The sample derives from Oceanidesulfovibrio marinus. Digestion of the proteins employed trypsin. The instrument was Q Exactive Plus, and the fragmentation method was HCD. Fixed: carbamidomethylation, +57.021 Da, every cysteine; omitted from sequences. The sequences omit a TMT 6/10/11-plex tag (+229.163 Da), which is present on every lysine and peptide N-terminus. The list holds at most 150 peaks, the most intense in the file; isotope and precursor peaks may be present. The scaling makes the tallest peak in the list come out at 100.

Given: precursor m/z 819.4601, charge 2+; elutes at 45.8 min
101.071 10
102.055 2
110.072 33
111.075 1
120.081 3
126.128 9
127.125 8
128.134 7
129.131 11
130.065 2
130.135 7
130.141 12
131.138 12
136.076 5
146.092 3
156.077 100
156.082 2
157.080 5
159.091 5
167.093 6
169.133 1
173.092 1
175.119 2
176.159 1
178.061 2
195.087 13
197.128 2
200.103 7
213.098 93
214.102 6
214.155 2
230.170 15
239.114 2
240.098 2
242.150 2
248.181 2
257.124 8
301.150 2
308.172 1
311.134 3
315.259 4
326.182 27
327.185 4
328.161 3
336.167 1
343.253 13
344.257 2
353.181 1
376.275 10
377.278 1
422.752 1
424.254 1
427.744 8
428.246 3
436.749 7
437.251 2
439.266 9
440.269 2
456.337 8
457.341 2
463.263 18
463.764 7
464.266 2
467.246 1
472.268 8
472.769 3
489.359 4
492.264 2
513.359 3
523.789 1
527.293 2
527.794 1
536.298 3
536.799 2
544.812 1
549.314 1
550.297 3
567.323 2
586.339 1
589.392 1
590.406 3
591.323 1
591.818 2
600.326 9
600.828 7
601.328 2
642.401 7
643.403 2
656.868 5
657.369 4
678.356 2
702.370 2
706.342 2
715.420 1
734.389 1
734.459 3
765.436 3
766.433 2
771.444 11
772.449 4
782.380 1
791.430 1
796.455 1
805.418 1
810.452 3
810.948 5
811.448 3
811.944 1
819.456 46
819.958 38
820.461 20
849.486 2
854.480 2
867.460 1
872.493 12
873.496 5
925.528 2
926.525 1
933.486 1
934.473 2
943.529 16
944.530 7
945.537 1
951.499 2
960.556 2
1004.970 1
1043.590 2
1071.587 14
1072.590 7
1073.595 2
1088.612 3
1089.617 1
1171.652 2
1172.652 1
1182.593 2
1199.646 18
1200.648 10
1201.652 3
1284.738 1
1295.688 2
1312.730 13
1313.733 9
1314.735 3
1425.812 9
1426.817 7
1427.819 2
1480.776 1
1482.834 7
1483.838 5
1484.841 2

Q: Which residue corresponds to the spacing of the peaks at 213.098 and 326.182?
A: The gap is 113.084, which matches leucine or isoleucine (L/I), residue mass 113.084.

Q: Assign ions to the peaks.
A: immonium Q = 101.071, immonium E = 102.055, immonium H = 110.072, immonium H iso1 = 111.075, reporter ion = 126.128, reporter ion = 127.125, reporter ion = 128.134, reporter ion = 129.131, reporter ion = 130.135, reporter ion = 130.141, reporter ion = 131.138, y1 = 156.077, y1 iso1 = 157.080, int TA = 173.092, y2-H2O = 195.087, int AQ = 200.103, y2 = 213.098, y2 iso1 = 214.102, int QL-CO = 214.155, whole tag = 230.170, int QL = 242.150, int QQ = 257.124, int TAQ = 301.150, y3-H2O = 308.172, a1 = 315.259, y3 = 326.182, y3 iso1 = 327.185, int AQQ = 328.161, b1 = 343.253, b1 iso1 = 344.257, y4 = 439.266, y4 iso1 = 440.269, b2 = 456.337, b2 iso1 = 457.341, b3 = 513.359, y5-NH3 = 550.297, y5 = 567.323, b4 = 642.401, b4 iso1 = 643.403, y6-NH3 = 678.356, b5 = 771.444, b5 iso1 = 772.449, precursor-H2O++ = 810.452, precursor-NH3++ = 810.948, precursor-NH3++ iso1 = 811.448, precursor-NH3++ iso2 = 811.944, precursor++ = 819.456, precursor++ iso1 = 819.958, precursor++ iso2 = 820.461, b6-H2O = 854.480, y8 = 867.460, b6 = 872.493, b6 iso1 = 873.496, b7 = 943.529, b7 iso1 = 944.530, b7 iso2 = 945.537, a8 = 1043.590, b8 = 1071.587, b8 iso1 = 1072.590, b8 iso2 = 1073.595, a9 = 1171.652, a9 iso1 = 1172.652, b9 = 1199.646, b9 iso1 = 1200.648, b9 iso2 = 1201.652, a10 = 1284.738, b10 = 1312.730, b10 iso1 = 1313.733, b10 iso2 = 1314.735, b11 = 1425.812, b11 iso1 = 1426.817, b11 iso2 = 1427.819, b12 = 1482.834, b12 iso1 = 1483.838, b12 iso2 = 1484.841

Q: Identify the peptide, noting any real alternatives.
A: LLGEETAQQLLGH (99%)

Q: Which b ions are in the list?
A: b1, b2, b3, b4, b5, b6, b7, b8, b9, b10, b11 and b12.

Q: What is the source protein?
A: fructose-bisphosphate aldolase (E8L03_18205, A0ABX6NJE4), residues 7 to 19 (shared; other genes: 1).